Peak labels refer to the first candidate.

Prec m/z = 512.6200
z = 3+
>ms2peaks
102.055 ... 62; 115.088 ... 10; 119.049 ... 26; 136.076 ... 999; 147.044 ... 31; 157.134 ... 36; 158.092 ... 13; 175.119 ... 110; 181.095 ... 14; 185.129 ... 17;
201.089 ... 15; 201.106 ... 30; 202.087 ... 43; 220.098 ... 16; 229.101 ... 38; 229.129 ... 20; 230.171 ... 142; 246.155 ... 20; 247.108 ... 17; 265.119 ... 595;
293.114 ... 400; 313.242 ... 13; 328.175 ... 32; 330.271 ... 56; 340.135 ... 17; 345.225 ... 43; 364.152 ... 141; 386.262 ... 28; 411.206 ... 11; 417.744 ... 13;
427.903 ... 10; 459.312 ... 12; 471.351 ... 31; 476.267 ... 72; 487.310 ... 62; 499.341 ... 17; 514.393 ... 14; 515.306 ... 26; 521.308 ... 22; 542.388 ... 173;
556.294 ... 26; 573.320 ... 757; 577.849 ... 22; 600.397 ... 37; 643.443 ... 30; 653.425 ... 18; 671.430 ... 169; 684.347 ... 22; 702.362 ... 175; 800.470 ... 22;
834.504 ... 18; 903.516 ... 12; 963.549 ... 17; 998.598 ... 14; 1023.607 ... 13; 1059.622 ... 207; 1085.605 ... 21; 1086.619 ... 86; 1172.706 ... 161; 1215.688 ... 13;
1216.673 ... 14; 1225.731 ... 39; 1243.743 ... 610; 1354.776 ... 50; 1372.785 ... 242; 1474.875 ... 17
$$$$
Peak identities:
| m/z | ion |
|---|---|
| 136.076 | imm Y |
| 573.320 | y5 |
| 1243.743 | y9 |
| 265.119 | a2 |
| 293.114 | b2 |
| 1372.785 | y10 |
| 1059.622 | y7 |
| 702.362 | y6 |
| 542.388 | internal ALK(tmt) |
| 671.430 | internal EALK(tmt) |
| 1172.706 | y8 |
| 230.171 | whole tag |
| 364.152 | b3 |
| 175.119 | y1 |
| 476.267 | y4 |
| 102.055 | imm E |
| 487.310 | internal K(tmt)E |
| 1354.776 | y10-H2O |
| 345.225 | y3 |
| 1225.731 | y9-H2O |
| 229.101 | internal PM |
| 600.397 | internal LK(tmt)E |
| 157.134 | internal AL-CO |
| 471.351 | internal LK(tmt) |
| 201.106 | internal PM-CO |
| 556.294 | y5-NH3 |
| 521.308 | y7-H2O 2+ |
| 577.849 | y8-H2O 2+ |
| 684.347 | y6-H2O |
| 246.155 | y2 |
| 229.129 | y2-NH3 |
| 185.129 | internal AL |
| 201.089 | internal EA |
| 158.092 | y1-NH3 |
| 459.312 | internal K(tmt)E-CO |
Shortlist:
  YEALK(tmt)EPMVAR, 99%
Theoretical neutral mass: 1534.8380 Da
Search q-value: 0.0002
Protein match: Spectrin alpha chain, non-erythrocytic 1 (Sptan1, P16546)
Position in protein: 766-776
Species: Mus musculus
Residues the ladder does not order: none

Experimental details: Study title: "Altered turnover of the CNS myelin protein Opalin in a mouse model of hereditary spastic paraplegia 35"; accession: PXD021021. Taxonomy: Mus musculus. The sample: material: brain myelin; mixed conditions: wild type and FA2H knockout at 6, 13 and 17 months. Digestion was done with trypsin. Spectra were acquired on LTQ Orbitrap Velos. Where isotope peaks gave a fragment's charge, it was converted to its singly charged m/z.